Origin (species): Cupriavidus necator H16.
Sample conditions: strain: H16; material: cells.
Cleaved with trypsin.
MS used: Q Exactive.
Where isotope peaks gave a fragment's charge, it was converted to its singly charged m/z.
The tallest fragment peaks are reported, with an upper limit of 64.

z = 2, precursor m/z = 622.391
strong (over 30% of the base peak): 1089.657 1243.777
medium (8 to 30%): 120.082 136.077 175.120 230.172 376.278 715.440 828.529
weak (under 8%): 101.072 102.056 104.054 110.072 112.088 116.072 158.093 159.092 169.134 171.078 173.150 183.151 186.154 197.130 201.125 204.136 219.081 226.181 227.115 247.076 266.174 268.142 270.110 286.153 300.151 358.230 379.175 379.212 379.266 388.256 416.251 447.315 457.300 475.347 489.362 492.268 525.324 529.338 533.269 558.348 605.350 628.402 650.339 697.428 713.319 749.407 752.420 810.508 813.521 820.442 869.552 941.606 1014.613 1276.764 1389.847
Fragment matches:
| m/z | ion |
|---|---|
| 175.120 | y(1)+ +R |
| 358.230 | y(6)++ |
| 416.251 | b(1)+ +(tmt)-W |
| 529.338 | b(2)+ +I |
| 628.402 | b(3)+ +V |
| 715.440 | b(4)+ +S |
| 828.529 | b(5)+ +L |
| 941.606 | b(6)+ +L |
| 158.093 | y(1)-NH3+ |
| 286.153 | y(2)-NH3+ |
| 697.428 | b(4)-H2O+ |
| 810.508 | b(5)-H2O+ |
| 388.256 | a(1)+ |
| 1243.777 | p+ |
| 101.072 | Q immonium |
| 112.088 | R-NH3 immonium |
| 159.092 | W immonium |
| 230.172 | tag ion |
Putative IDs:
* (tmt)-WIVSLLQR | 99%
Formula: C56[13C]4H99N14[15N]O13 | Theoretical neutral mass: 1242.7651 Da | Bond coverage: 7 of 7 | Source protein: Valine--tRNA ligase (valS, Q0K841) | Position in protein: 679-686 | Neutral mass: 1242.767 Da